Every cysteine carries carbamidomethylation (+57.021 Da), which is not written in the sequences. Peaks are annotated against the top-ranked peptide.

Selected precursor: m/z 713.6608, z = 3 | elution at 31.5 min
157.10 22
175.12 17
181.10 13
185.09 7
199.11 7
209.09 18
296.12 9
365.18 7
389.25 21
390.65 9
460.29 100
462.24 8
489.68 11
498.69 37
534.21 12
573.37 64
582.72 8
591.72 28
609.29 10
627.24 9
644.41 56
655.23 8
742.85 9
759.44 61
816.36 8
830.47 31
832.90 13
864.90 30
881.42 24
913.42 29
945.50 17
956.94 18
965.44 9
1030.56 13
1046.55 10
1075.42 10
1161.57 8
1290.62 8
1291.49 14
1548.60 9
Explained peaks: 157.10 -> int. PS-CO; 175.12 -> y1; 185.09 -> int. PS; 199.11 -> a2; 209.09 -> b2-H2O; 296.12 -> b3-H2O; 389.25 -> y3; 460.29 -> y4; 573.37 -> y5; 609.29 -> y17^3; 644.41 -> y6; 742.85 -> y14^2; 759.44 -> y7; 816.36 -> y15^2; 830.47 -> y8; 832.90 -> y16-CH4SO^2; 864.90 -> y16^2; 881.42 -> y17-CH4SO^2; 913.42 -> y17^2; 945.50 -> y9; 956.94 -> y18^2; 1046.55 -> y10; 1075.42 -> b10-H2O; 1161.57 -> y11; 1290.62 -> y12; 1291.49 -> b12-H2O; 1548.60 -> b15-H2O
Candidates, best first:
1) EPSPPM[Oxidation]GHEDTDADAIATIR [high]
Mods: oxidation on M6 | Calculated mass: 2137.9586 Da | Precursor error: +0.9 ppm | Share of listed intensity explained: 79% | Protein's organism: Cupriavidus necator | Observed mass: 2137.961 Da | Residues the ladder does not order: E1-P2, G7-H8, T18-I19

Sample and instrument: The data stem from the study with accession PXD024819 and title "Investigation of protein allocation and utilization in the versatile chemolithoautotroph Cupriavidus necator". The biological material was derived from Cupriavidus necator H16. Enzyme used for proteolysis: trypsin. Spectra from Q Exactive HF, fragmentation method HCD.